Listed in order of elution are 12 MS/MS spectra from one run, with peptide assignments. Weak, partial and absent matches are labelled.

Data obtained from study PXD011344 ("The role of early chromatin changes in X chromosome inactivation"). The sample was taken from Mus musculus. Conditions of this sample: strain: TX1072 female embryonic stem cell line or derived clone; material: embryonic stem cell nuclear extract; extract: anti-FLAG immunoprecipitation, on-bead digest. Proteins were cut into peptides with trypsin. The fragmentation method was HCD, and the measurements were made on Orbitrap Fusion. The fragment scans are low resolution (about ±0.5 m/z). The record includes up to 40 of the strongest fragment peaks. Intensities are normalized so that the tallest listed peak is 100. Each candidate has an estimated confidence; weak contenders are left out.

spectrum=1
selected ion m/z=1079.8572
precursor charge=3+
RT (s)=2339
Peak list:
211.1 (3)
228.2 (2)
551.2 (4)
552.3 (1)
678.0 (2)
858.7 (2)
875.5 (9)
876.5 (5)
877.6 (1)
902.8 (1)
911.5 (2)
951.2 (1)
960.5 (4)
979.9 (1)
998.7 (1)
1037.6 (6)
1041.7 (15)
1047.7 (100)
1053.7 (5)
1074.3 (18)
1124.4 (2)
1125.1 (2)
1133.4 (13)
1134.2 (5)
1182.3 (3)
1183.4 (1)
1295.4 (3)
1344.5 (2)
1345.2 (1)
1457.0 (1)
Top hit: ARPPEPRPPSTPAPPVRDSCSS(+79.97)PPSLNYGK (weak) or ARPPEPRPPST(+79.97)PAPPVRDSCSSPPSLNYGK (very weak) or ARPPEPRPPSTPAPPVRDS(+79.97)CSSPPSLNYGK (very weak) or ARPPEPRPPSTPAPPVRDSCS(+79.97)SPPSLNYGK (very weak)
Assigned peaks under the best match:
ion	m/z
b2-NH3	211.1
b2	228.2
b5	551.2
b5 13C	552.3
y8	875.5
y8 13C	876.5
b9	998.7
precursor-H3PO4(3+)	1047.7
precursor-H2O(3+)	1074.3
b22-H3PO4(2+)	1133.4
y25(2+)	1344.5

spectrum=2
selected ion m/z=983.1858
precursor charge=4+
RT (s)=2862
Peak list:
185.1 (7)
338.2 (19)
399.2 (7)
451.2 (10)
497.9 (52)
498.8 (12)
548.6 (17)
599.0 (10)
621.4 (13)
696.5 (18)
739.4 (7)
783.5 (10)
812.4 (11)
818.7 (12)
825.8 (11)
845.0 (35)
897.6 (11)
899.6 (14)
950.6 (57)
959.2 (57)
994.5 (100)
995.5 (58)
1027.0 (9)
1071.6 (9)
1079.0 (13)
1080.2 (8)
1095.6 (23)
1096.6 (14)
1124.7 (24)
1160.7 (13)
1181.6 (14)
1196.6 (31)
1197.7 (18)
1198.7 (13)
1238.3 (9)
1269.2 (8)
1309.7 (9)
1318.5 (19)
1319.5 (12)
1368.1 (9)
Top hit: AEHLGLS(+79.97)GADSDEDPAKSASGGDLNGCVTTPNSPSLHSR (weak) or AEHLGLSGADS(+79.97)DEDPAKSASGGDLNGCVTTPNSPSLHSR (very weak) or AEHLGLSGADSDEDPAKSAS(+79.97)GGDLNGCVTTPNSPSLHSR (very weak) or AEHLGLSGADSDEDPAKS(+79.97)ASGGDLNGCVTTPNSPSLHSR (very weak)
Assigned peaks under the best match:
ion	m/z
b3	338.2
y3	399.2
b4	451.2
y9(2+)	497.9
y10(2+)	548.6
y11(2+)	599.0
b6	621.4
y6	696.5
y7	783.5
y25(3+)	818.7
b25(3+)	825.8
b26(3+)	845.0
y8	897.6
y17(2+)	899.6
precursor-H3PO4(4+)	959.2
y9	994.5
y9 13C	995.5
y22(2+) or b33(3+)	1079.0
y10	1095.6
y10 13C	1096.6
b23(2+)	1124.7
y35(3+)	1160.7
y11	1196.6
y11 13C	1197.7
b25(2+)	1238.3
b27-H3PO4(2+)	1269.2
b27(2+) or b28-H3PO4(2+)	1318.5
b28(2+)	1368.1

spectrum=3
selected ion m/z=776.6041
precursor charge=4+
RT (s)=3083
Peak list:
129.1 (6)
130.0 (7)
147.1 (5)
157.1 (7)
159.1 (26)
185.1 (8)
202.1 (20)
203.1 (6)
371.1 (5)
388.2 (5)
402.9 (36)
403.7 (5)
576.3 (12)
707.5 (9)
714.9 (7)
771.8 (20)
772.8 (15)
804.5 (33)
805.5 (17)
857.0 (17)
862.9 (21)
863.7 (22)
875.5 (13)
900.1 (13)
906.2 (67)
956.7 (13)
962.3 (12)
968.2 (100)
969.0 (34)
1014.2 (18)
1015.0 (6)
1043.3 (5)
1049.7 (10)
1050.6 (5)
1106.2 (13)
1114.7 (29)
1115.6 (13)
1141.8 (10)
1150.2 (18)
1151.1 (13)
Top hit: SNWEDDEQDRQRVPGNWDAPMTSAGLK as its M+1 isotope (weak) or SNWEDDEQDRQRVPGN(+0.98)WDAPMTSAGLK (very weak) or SNWEDDEQDRQ(+0.98)RVPGNWDAPMTSAGLK (very weak) or SN(+0.98)WEDDEQDRQRVPGNWDAPMTSAGLK (very weak)
Assigned peaks under the best match:
ion	m/z
y1-H2O	129.1
y1-NH3	130.0
y1	147.1
Imm-W	159.1
b2-NH3	185.1
b2	202.1
y8(2+)	402.9
y6	576.3
y7	707.5
y8	804.5
y8 13C	805.5
y23(3+)	862.9
y9	875.5
y25(3+)	968.2
b19(2+)	1150.2

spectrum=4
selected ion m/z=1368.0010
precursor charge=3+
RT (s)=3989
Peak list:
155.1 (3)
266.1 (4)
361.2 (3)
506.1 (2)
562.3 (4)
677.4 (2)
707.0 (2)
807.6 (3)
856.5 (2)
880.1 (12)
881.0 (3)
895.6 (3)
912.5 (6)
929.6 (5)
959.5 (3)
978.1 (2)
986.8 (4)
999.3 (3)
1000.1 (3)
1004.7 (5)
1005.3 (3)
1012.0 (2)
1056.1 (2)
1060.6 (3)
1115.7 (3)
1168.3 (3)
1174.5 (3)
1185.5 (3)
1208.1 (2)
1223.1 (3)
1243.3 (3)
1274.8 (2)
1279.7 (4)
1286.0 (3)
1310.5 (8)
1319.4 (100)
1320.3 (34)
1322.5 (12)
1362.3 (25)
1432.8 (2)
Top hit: HQLLEADISAHEDRLKDLNSQADSLMTSSAFDTSQVK as its M+1 isotope (very weak)
Assigned peaks:
ion	m/z
b2	266.1
b3-H2O	361.2
y5	562.3
y6	677.4
y19-H2O(2+)	1000.1
b10-H2O	1060.6
b36(3+)	1319.4
y36(3+)	1322.5

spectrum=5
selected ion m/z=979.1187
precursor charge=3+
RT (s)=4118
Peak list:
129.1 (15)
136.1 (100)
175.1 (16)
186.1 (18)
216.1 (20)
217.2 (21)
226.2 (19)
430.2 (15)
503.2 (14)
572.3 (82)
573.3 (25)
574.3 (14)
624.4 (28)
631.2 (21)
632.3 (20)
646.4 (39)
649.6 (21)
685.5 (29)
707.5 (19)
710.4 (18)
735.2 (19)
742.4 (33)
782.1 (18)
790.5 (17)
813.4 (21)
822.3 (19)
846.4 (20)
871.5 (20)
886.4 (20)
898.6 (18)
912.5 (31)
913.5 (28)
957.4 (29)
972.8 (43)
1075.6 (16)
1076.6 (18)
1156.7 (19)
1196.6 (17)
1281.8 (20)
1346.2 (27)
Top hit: HQSYILAVNDQETGSDTTCWLPNDAR as its M+1 isotope (strong)
Assigned peaks:
ion	m/z
Imm-Y	136.1
y1	175.1
y5	572.3
y5 13C	573.3
y11(2+)	646.4
y6	685.5
b6	742.4
b7 or b15-H2O(2+)	813.4
b15(2+)	822.3
y7	871.5
b8	912.5
y8-NH3	957.4
precursor-H2O(3+)	972.8
y9	1075.6

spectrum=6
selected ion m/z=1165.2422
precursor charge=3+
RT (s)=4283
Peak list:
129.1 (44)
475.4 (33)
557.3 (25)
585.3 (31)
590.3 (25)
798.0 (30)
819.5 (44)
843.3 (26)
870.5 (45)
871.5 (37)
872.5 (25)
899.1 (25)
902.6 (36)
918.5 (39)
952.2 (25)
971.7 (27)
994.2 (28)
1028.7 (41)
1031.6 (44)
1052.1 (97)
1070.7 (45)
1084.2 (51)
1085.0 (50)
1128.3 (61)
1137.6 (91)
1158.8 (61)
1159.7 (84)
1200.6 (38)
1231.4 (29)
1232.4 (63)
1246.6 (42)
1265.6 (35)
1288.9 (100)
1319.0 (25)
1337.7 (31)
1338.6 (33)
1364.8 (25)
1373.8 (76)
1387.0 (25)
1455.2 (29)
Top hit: LEKDVYAVLQLEAEEKEMQQSEAQIDTAQR as its M+1 isotope (weak) or LEKDVYAVLQLEAEEKEMQ(+0.98)QSEAQIDTAQR (very weak)
Assigned peaks under the best match:
ion	m/z
y4	475.4
a5	557.3
b5	585.3
y5	590.3
b7	819.5
y8	902.6
b8	918.5
y9	1031.6
y28(3+)	1084.2
b10	1159.7
y21(2+) or b21(2+)	1231.4
y11	1246.6
y23(2+)	1337.7
b24-H2O(2+)	1387.0
y25(2+)	1455.2

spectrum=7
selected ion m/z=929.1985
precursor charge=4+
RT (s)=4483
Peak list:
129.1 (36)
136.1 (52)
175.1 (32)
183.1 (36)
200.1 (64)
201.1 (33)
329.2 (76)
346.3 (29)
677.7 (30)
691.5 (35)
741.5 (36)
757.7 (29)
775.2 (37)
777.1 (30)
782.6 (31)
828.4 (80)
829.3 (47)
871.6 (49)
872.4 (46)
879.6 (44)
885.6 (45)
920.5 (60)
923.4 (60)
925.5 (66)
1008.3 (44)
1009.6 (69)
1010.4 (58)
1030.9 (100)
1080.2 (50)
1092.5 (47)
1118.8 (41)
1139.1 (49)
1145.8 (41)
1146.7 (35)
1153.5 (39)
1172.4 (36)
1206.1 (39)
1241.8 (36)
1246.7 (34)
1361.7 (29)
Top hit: AQELSYTSATTTDQHGLAEFSIDTTCISGSSLHIK as its M+1 isotope (strong)
Assigned peaks:
ion	m/z
y1-H2O	129.1
Imm-Y	136.1
b2-NH3	183.1
b2	200.1
b3	329.2
y7	741.5
y8	828.4
y8 13C	829.3
y11	1145.8
y11 13C	1146.7
b11	1153.5
y12	1246.7
y13	1361.7

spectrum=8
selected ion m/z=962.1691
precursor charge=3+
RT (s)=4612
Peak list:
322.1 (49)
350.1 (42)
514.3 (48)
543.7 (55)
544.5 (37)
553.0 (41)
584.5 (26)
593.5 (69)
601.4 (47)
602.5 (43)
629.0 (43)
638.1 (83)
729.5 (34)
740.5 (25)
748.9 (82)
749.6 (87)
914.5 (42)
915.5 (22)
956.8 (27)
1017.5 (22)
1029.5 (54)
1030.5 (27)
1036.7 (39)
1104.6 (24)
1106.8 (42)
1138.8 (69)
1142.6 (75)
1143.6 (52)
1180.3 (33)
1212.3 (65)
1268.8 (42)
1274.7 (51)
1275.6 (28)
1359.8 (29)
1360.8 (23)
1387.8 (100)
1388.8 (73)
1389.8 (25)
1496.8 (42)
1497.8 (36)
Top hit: SNQGRPYTLSVALPGSILDNAQSPELR as its M+1 isotope (moderate) or SNQGRPYTLSVALPGSILDN(+0.98)AQSPELR (very weak)
Assigned peaks under the best match:
ion	m/z
y4	514.3
b10(2+)	553.0
y5	601.4
b12(2+)	638.1
y6	729.5
y14(2+)	748.9
y8	914.5
y8 13C	915.5
b9	1017.5
y9	1029.5
y9 13C	1030.5
b10	1104.6
y10	1142.6
y10 13C	1143.6
b12	1274.7
b12 13C	1275.6
a13	1359.8
b13	1387.8
b13 13C	1388.8
y14	1496.8
y14 13C	1497.8

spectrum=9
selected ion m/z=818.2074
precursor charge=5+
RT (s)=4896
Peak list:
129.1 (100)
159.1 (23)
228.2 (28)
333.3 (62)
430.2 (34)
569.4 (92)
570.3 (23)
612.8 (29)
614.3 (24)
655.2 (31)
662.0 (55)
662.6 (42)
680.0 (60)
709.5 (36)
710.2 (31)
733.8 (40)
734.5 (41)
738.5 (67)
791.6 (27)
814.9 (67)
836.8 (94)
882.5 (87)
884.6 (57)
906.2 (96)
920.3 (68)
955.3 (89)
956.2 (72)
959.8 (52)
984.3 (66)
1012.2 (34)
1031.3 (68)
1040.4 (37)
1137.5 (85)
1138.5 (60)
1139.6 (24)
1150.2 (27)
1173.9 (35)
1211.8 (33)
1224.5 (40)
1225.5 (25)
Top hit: KVGGILAEDLTLDLKDLQRPDSEHAFSPDSENFDWK as its M+1 isotope (moderate)
Assigned peaks:
ion	m/z
y1-H2O	129.1
Imm-W	159.1
b2	228.2
y2	333.3
y9(2+)	569.4
y10(2+)	612.8
y5	709.5
b23(3+)	836.8
b24(3+)	882.5
b25(3+)	906.2
y24(3+)	959.8
b27(3+)	984.3
b19-H2O(2+) or y26(3+)	1031.3
y8 or b19(2+)	1040.4
y9	1137.5
y9 13C	1138.5
y29(3+)	1150.2
y30(3+)	1173.9
y10	1224.5
y10 13C	1225.5

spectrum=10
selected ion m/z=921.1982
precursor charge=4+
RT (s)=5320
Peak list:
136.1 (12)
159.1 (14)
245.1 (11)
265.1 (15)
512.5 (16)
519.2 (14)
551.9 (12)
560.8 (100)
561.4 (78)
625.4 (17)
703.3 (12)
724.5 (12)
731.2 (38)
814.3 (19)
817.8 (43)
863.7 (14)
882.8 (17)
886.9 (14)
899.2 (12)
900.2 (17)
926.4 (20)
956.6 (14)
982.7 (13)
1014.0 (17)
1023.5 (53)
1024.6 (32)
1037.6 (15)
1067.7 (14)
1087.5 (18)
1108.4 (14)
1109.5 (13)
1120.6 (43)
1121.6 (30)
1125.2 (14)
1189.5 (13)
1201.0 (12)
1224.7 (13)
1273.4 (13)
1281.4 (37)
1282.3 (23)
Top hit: EYDELAETQ(+0.98)GKLEEKLQELEANPPSDVYLSSR (weak) or EYDELAETQGKLEEKLQ(+0.98)ELEANPPSDVYLSSR (very weak) or EYDELAETQGKLEEKLQELEAN(+0.98)PPSDVYLSSR (very weak) or EYDELAETQGKLEEKLQELEANPPSDVYLSSR as its M+1 isotope (very weak)
Assigned peaks under the best match:
ion	m/z
Imm-Y	136.1
y2-NH3	245.1
a2	265.1
y9(2+)	512.5
b4-H2O	519.2
y10(2+)	560.8
y5	625.4
b6-H2O	703.3
y6	724.5
b15(2+)	882.8
y8	926.4
y9	1023.5
y9 13C	1024.6
y10	1120.6
y10 13C	1121.6
b20(2+)	1189.5
b21(2+)	1224.7
y22(2+)	1273.4
b22(2+)	1281.4

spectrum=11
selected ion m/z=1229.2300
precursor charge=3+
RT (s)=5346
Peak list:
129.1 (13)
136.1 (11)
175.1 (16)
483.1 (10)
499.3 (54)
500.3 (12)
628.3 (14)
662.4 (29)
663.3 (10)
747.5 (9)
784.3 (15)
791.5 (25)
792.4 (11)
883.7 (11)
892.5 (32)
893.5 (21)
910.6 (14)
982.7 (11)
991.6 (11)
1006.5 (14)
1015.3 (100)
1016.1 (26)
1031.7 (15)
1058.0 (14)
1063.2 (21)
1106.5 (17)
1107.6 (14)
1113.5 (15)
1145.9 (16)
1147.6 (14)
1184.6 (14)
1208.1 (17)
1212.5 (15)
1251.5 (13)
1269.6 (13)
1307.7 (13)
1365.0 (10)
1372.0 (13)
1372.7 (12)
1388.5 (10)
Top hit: YYRDSVAEEAADLDGEINLSTCYDVTEYPVQR as its M+1 isotope (very strong)
Assigned peaks:
ion	m/z
Imm-Y	136.1
y1	175.1
b3	483.1
y4	499.3
y4 13C	500.3
b11(2+)	628.3
y5	662.4
y5 13C	663.3
b6	784.3
y6	791.5
y6 13C	792.4
y7	892.5
y7 13C	893.5
y8	991.6
b18(2+) or y17-H2O(2+)	1006.5
y17(2+)	1015.3
b19(2+)	1063.2
y9	1106.5
y9 13C	1107.6
b9	1113.5
b10	1184.6
y22(2+) or y10-H2O	1251.5
y10	1269.6
y11	1372.7

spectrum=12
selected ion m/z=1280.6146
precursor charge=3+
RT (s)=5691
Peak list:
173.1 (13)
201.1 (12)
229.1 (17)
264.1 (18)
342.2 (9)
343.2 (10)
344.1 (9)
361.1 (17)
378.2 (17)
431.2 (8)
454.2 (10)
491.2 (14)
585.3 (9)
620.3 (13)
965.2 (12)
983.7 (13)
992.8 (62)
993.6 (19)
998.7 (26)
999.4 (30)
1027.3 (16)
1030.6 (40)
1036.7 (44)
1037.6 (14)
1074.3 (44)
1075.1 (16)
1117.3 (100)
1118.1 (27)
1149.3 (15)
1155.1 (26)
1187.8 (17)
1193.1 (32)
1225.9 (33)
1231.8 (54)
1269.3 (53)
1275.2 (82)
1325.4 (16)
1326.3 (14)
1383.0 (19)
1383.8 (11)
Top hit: SIDDLEEKVAHAKEENLSMHQMLDQTLLELNNM as its M+1 isotope (moderate) or SIDDLEEKVAHAKEEN(+0.98)LSMHQMLDQTLLELNNM (very weak) or SIDDLEEKVAHAKEENLSMHQ(+0.98)MLDQTLLELNNM (very weak)
Assigned peaks under the best match:
ion	m/z
a2	173.1
b2	201.1
y2	264.1
y3-NH3	361.1
y3	378.2
b4	431.2
y4	491.2
y5	620.3
b26(3+)	998.7
b28(3+)	1074.3
b29(3+)	1117.3
b31(3+) or y20-H2O(2+)	1193.1
b23(2+)	1325.4
b24(2+)	1383.0